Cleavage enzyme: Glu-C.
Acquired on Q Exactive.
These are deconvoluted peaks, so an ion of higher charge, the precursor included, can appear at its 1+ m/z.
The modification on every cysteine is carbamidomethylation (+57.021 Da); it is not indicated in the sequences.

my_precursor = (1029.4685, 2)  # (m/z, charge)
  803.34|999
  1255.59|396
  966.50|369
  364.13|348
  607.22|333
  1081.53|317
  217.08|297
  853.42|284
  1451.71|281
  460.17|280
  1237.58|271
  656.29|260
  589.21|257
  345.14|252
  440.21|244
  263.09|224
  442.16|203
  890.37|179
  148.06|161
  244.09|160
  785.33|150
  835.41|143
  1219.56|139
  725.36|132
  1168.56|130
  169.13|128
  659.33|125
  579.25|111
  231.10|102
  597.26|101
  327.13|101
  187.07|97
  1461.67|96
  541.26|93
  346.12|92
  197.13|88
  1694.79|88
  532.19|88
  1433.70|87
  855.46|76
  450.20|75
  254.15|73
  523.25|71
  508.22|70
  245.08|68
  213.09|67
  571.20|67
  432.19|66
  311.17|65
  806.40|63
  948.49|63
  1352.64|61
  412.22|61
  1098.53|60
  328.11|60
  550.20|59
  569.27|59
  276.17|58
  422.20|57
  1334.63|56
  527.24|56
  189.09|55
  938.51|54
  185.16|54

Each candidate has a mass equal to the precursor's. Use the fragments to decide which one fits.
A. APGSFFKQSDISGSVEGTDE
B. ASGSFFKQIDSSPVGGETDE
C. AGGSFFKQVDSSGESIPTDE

Result: B, ASGSFFKQIDSSPVGGETDE.

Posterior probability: 0.99
Ion assignments:
y1+: 148.06
y2+: 263.09
y3+: 364.13
y5+: 550.20
y6+: 607.22
y8+: 803.34
y9+: 890.37
y14+: 1461.67
b5+: 450.20
b6+: 597.26
b7+: 725.36
b8+: 853.42
b9+: 966.50
b10+: 1081.53
b11+: 1168.56
b12+: 1255.59
b13+: 1352.64
b14+: 1451.71
b17+: 1694.79
y2-H2O+: 245.08
y3-H2O+: 346.12
y5-H2O+: 532.19
y6-H2O+: 589.21
y8-H2O+: 785.33
b5-H2O+: 432.19
b6-H2O+: 579.25
b8-H2O+: 835.41
b9-H2O+: 948.49
b12-H2O+: 1237.58
b13-H2O+: 1334.63
b14-H2O+: 1433.70
a5+: 422.20
a6+: 569.27
a9+: 938.51
int(PV-CO): 169.13
int(GE): 187.07
int(TD-CO): 189.09
int(PV): 197.13
int(ET-H2O): 213.09
int(TD): 217.08
int(ET): 231.10
int(GGE): 244.09
int(PVG): 254.15
int(FK): 276.17
int(PVGG): 311.17
int(GGET): 345.14
int(PVGGE): 440.21
int(PVGGET): 541.26